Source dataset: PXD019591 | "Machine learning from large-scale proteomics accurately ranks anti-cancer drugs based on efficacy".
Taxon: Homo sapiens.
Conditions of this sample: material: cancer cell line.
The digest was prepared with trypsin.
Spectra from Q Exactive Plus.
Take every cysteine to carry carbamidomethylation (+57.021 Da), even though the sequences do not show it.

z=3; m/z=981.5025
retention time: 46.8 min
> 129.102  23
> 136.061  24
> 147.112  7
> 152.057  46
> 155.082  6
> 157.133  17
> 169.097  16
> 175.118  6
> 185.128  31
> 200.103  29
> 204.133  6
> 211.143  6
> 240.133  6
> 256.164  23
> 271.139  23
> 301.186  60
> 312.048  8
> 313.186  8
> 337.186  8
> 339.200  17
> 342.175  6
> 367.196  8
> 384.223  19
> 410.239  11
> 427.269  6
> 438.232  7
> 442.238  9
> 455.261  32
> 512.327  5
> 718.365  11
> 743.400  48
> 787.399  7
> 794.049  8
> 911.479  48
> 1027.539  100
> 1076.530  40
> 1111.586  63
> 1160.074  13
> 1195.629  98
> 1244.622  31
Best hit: ALAQAPAPAPGPAQGPLPMKS[Phospho]PAPGNVAASK (confidence 90%)
Modifications: phosphorylation on S21
Molecular formula: C127H209N36O40PS
Theoretical neutral mass: 2941.4885 Da
Precursor mass error: -1.0 ppm
Share of listed intensity explained: 70%
Cleavages seen: 7 of 30
Protein: Specifically androgen-regulated gene protein (SARG, Q9BW04)
Position in protein: 409-439
Fragment ions: y1-H2O 129.102 | y1 147.112 | int. PG 155.082 | a2 157.133 | int. AP 169.097 | b2 185.128 | int. AQ 200.103 | int. PL 211.143 | int. APA 240.133 | b3 256.164 | int. AQA 271.139 | int. LAQ 313.186 | int. APAP 337.186 | int. GNVA 342.175 | b4-NH3 367.196 | b4 384.223 | b5-NH3 438.232 | b5 455.261 | y8 743.400 | y22-H3PO4(2+) 1027.539 | y22(2+) 1076.530 | y24-H3PO4(2+) 1111.586 | y26-H3PO4(2+) 1195.629 | y26(2+) 1244.622